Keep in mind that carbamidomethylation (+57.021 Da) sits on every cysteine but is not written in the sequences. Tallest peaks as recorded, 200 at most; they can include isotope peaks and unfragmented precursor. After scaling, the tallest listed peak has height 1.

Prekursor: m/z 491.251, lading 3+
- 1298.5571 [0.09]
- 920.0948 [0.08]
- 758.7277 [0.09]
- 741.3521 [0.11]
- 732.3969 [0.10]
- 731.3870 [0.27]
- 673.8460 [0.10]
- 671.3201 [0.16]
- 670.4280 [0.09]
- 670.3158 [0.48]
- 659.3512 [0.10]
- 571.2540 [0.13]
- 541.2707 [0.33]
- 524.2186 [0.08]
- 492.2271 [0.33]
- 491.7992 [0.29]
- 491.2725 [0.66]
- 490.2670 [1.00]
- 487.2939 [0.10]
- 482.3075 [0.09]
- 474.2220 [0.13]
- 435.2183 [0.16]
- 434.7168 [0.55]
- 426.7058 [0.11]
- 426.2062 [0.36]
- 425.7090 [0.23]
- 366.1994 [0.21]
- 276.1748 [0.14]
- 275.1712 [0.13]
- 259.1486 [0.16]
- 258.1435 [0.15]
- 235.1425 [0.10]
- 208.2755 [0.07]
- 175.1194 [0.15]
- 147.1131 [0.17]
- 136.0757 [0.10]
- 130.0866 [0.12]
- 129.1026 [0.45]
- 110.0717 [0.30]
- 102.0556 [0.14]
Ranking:
1. RPASEEAPEETKK - 90%
Mods: none | Order not fixed by the main ion series: R1-E5, P8-K12
Assigned peaks: 147.11: y1, 731.39: y6, 366.20: y6 2+, 541.27: b5, 670.32: b6, 741.35: b7, 129.10: y1-H2O, 130.09: y1-NH3, 487.29: y4-H2O, 102.06: E immonium, 671.32: b6 13C, 732.40: y6 13C

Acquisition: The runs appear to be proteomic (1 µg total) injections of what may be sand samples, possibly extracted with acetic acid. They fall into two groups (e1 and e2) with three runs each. The digestion used trypsin. The spectra were recorded with HCD fragmentation.